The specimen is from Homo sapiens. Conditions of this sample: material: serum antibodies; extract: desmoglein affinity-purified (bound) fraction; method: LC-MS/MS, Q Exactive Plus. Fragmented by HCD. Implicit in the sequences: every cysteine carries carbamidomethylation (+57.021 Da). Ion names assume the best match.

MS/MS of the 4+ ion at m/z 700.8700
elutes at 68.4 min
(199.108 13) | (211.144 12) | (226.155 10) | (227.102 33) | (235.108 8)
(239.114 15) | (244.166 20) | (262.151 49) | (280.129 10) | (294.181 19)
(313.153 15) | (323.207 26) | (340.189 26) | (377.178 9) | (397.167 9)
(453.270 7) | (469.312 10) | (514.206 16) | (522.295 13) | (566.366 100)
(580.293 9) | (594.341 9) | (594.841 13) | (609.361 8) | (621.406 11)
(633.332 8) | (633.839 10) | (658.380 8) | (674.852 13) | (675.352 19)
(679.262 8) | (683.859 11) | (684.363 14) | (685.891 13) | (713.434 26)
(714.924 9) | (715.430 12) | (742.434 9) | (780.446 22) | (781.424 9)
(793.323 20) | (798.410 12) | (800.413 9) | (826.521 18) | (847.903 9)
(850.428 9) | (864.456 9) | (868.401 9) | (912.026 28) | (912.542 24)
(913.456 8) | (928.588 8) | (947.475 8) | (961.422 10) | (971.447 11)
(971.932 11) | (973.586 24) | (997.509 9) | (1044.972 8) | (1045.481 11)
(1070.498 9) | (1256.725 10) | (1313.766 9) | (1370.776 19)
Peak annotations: 244.166 -> y2, 469.312 -> y4, 566.366 -> y5, 713.434 -> y6, 826.521 -> y7, 973.586 -> y8, 1256.725 -> y11, 1313.766 -> y12, 1370.776 -> y13, 685.891 -> y13^2, 742.434 -> y14^2, 912.026 -> y17^2, 226.155 -> y2-18, 323.207 -> PPK internal, 340.189 -> PEL internal, 453.270 -> PELL internal
Possible identities: {"[Acetyl]-PPCPRCPAPELLGGPSVFLFPPKPK": "fairly confident"}
Mods: acetylation on the N-terminus; Elemental formula: C131H202N32O32S2; Theoretical neutral mass: 2799.4604 Da; Precursor error: -3.4 ppm; Backbone bonds with an ion: 11 of 24; Source protein: Immunoglobulin heavy constant gamma 3 (IGHG3, P01860); Position in protein: 154-178; Residues whose order the peaks leave open: P1-A8, P9-L11, P15-V17, P22-K23, P24-K25